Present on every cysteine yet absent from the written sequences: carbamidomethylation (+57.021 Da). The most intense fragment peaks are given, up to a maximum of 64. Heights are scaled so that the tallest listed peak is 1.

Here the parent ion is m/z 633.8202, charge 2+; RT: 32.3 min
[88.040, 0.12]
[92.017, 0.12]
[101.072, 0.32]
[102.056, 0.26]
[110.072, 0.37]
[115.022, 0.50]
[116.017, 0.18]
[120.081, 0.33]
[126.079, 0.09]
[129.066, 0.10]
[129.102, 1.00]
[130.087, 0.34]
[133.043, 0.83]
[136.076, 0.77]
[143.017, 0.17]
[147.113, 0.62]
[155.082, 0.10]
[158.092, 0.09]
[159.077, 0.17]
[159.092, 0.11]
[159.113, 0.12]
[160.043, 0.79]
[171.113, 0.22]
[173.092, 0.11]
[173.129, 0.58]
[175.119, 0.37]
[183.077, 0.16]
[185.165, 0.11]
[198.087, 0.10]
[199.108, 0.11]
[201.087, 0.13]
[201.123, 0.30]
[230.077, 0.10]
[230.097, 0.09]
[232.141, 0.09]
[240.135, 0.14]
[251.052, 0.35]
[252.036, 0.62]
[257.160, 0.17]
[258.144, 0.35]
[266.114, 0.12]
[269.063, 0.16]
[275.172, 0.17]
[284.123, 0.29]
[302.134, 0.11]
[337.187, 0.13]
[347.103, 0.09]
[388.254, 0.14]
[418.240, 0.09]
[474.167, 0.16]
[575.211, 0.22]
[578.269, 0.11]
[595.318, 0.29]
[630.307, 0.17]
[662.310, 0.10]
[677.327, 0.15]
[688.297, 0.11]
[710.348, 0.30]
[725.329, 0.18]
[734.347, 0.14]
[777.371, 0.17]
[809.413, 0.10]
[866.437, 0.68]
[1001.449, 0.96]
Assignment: EATVGVDGSLYR, 99%
PTMs: none
Elemental formula: C54H87N15O20
Calculated mass: 1265.6252 Da
Bond coverage: 7 of 11
Precursor neutral mass: 1265.626 Da
Order taken from the database: E1-A2, G8-Y11
Fragment matches: 88.040 (Imm-D) | 102.056 (a1) | 136.076 (Imm-Y) | 158.092 (y1-NH3) | 173.092 (a2) | 175.119 (y1) | 183.077 (b2-H2O) | 201.087 (b2) | 240.135 (internal-TVG-H2O) | 258.144 (internal-TVG) | 284.123 (b3-H2O) | 302.134 (b3) | 595.318 (y5) | 710.348 (y6) | 809.413 (y7) | 866.437 (y8)

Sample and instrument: Sample organism: Elysia crispata. Sample details: material: mucus; time: adult. Proteins were cut into peptides with trypsin. For these measurements the instrument was Q Exactive and fragmentation was done by HCD.